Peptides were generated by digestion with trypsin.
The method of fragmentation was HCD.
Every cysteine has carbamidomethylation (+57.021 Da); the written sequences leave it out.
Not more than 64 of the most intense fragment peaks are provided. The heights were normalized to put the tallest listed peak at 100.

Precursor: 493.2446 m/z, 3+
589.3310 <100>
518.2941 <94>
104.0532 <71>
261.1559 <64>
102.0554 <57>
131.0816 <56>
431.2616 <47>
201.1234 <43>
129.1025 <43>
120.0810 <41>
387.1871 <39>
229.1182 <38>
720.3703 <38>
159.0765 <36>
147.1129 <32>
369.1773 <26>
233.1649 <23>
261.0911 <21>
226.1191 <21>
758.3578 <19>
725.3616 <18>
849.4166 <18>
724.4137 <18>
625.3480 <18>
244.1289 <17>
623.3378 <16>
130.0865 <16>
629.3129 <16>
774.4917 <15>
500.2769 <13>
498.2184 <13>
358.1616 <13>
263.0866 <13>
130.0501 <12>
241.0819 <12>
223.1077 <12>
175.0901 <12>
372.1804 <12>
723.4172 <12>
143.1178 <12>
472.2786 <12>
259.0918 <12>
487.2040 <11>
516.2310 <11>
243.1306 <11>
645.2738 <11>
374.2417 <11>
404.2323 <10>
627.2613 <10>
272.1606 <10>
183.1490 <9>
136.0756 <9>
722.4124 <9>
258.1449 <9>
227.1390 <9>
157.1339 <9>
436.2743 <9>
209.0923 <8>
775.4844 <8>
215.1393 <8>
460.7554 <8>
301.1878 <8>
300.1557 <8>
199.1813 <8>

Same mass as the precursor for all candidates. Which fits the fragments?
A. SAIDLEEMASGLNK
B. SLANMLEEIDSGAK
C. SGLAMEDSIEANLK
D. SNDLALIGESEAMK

A; SAIDLEEMASGLNK.

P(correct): 0.99
Ions assigned: {"102.0554": "E immonium", "104.0532": "M immonium", "129.1025": "y1-H2O", "130.0865": "y1-NH3", "131.0816": "y2(2+)", "147.1129": "y1", "159.0765": "b2", "201.1234": "int(ID-CO)", "229.1182": "int(ID)", "241.0819": "int(EE-H2O)", "244.1289": "y2-NH3", "258.1449": "int(SGL)", "259.0918": "int(EE)", "261.0911": "int(EM)", "261.1559": "y2", "272.1606": "b3", "300.1557": "int(AID)", "358.1616": "int(DLE)", "369.1773": "b4-H2O", "374.2417": "y3", "387.1871": "b4", "431.2616": "y4", "472.2786": "a5", "487.2040": "int(DLEE)", "500.2769": "b5", "518.2941": "y5", "589.3310": "y6", "629.3129": "b6", "720.3703": "y7", "758.3578": "b7", "849.4166": "y8"}